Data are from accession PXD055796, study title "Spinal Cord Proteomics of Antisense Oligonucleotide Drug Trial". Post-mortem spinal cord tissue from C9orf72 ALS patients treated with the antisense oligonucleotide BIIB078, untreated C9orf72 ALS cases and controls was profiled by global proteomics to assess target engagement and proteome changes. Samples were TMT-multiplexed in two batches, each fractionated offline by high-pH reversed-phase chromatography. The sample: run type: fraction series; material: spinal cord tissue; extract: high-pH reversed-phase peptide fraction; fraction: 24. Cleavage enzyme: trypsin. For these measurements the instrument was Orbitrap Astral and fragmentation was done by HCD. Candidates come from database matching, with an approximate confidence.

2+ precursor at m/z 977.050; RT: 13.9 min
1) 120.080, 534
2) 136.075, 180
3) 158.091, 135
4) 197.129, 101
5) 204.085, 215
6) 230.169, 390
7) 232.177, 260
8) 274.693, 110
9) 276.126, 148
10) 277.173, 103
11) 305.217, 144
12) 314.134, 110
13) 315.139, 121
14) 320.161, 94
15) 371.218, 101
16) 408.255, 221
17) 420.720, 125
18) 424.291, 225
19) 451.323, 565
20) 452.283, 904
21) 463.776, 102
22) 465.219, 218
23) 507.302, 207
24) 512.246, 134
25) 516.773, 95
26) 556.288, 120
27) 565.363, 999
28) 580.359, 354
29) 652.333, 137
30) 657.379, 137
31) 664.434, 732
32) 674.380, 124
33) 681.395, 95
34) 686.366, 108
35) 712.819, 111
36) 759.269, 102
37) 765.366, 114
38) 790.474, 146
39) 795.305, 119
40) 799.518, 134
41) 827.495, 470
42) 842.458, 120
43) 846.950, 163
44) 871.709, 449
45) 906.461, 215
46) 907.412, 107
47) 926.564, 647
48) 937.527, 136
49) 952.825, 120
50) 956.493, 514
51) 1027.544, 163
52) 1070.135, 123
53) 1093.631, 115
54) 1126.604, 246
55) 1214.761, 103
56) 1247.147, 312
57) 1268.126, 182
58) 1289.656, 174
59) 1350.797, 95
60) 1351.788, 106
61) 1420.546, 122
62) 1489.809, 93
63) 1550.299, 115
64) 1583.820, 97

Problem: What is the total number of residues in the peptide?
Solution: It has 11 residues.

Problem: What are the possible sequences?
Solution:
1. [TMTpro]-FLVYVANFDEK[TMTpro] - near certain, 99%

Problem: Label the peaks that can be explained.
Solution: 120.080 = imm F, 136.075 = imm Y, 424.291 = a1, 451.323 = y1, 452.283 = b1, 565.363 = b2, 580.359 = y2, 664.434 = b3, 686.366 = y9-NH3²⁺, 827.495 = b4, 842.458 = y4, 926.564 = b5, 956.493 = y5, 1027.544 = y6, 1093.631 = b7-H2O, 1126.604 = y7, 1289.656 = y8